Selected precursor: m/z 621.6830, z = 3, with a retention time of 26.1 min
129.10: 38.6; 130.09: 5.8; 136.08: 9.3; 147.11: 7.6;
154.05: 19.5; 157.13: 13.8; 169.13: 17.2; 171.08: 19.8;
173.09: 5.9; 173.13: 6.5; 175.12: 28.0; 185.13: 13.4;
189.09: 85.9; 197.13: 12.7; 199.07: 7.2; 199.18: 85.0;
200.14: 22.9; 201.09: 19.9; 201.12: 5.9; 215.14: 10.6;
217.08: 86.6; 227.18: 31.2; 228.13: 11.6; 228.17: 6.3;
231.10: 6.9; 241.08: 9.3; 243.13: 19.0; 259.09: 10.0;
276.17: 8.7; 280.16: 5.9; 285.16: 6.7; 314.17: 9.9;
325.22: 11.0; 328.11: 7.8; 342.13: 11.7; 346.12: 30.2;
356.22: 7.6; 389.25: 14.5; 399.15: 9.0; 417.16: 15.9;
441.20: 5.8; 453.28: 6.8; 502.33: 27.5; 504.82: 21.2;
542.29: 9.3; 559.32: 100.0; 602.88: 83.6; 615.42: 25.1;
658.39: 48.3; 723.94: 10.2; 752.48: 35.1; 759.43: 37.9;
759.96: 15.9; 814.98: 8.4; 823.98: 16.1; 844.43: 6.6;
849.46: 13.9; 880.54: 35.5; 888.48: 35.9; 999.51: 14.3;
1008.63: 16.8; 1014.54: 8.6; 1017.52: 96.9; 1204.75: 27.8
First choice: SEEALEPVKQHLLLTR 0.99
Modifications: none | Formula: C82H139N23O26 | Calculated monoisotopic mass: 1862.0262 Da | Matched intensity: 64% | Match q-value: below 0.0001 | Protein match: Septum site-determining protein MinD (minD, B6EIV7) | Residues: 167-182 | Organism: Aliivibrio salmonicida | Precursor neutral mass: 1862.027 Da
Labelled peaks:
  157.13 int(AL-CO)
  169.13 int(PV-CO)
  173.09 int(EA-CO)
  175.12 y1
  185.13 int(AL)
  189.09 a2
  197.13 int(PV)
  199.07 b2-H2O
  199.18 int(LL-CO)
  201.09 int(EA)
  215.14 int(LT)
  217.08 b2
  227.18 int(LL)
  228.17 int(VK)
  231.10 int(EE-CO)
  241.08 int(EE-H2O)
  243.13 int(LE)
  259.09 int(EE)
  276.17 y2
  314.17 int(EAL)
  325.22 int(PVK)
  328.11 b3-H2O
  346.12 b3
  389.25 y3
  399.15 b4-H2O
  417.16 b4
  453.28 int(PVKQ)
  502.33 y4
  504.82 y8^2+
  602.88 y10^2+
  615.42 y5
  658.39 y11-H2O^2+
  723.94 y12^2+
  752.48 y6
  814.98 y14-H2O^2+
  823.98 y14^2+
  880.54 y7
  1008.63 y8
  1204.75 y10

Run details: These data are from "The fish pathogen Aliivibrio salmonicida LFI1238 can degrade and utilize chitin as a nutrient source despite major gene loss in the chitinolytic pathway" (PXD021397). The sample was prepared from Aliivibrio salmonicida LFI1238. Sample details: strain: LFI1238; medium: minimal medium with 1% beta-chitin as sole carbon source; time: mid-exponential phase. Proteins were subjected to digestion with trypsin. Spectra from Q Exactive, fragmentation method HCD.